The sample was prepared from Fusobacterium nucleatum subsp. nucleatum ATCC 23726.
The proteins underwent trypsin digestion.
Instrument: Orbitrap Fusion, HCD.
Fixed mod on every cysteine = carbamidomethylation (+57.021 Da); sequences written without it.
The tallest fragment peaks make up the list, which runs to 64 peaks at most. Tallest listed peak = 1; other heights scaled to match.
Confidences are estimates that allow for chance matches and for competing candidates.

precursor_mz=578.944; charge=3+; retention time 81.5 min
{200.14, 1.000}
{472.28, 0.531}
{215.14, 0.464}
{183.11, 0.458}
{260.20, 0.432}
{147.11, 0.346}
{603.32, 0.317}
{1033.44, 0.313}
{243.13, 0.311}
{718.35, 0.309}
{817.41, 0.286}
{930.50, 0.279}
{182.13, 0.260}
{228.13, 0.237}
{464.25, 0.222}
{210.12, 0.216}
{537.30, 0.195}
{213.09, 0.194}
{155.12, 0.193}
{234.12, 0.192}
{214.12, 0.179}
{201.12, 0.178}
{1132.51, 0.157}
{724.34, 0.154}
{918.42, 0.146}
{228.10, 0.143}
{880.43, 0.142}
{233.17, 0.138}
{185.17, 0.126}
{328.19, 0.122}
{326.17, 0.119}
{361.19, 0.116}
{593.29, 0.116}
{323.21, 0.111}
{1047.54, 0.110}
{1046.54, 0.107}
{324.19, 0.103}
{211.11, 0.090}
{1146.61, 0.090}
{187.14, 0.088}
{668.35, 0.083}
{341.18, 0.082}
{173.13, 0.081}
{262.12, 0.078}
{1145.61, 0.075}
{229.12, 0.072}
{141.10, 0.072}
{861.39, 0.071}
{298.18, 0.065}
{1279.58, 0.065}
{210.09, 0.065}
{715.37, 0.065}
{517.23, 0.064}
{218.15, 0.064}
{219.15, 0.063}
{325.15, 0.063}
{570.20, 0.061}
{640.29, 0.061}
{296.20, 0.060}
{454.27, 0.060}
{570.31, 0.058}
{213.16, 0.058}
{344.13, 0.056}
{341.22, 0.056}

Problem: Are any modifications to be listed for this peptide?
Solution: Negative.

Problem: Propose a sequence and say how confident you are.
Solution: LEVNFVDGHMEGPYK
Posterior probability: 0.99

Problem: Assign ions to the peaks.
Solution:
m/z 147.11: y1+
m/z 215.14: a2+
m/z 243.13: b2+
m/z 324.19: b3-H2O+
m/z 361.19: int VNF
m/z 464.25: y4+
m/z 517.23: y9++
m/z 593.29: y5+
m/z 603.32: b5+
m/z 640.29: y11++
m/z 724.34: y6+
m/z 817.41: b7+
m/z 861.39: y7+
m/z 918.42: y8+
m/z 1033.44: y9+
m/z 1132.51: y10+
m/z 1279.58: y11+
Further peaks fit a co-eluting peptide: QVIVDMPDIK, 2+, precursor 579.32. Ions: b2+ 228.13, y2+ 260.20, b3+ 341.22, y4+ 472.28, y6+ 718.35, y8+ 930.50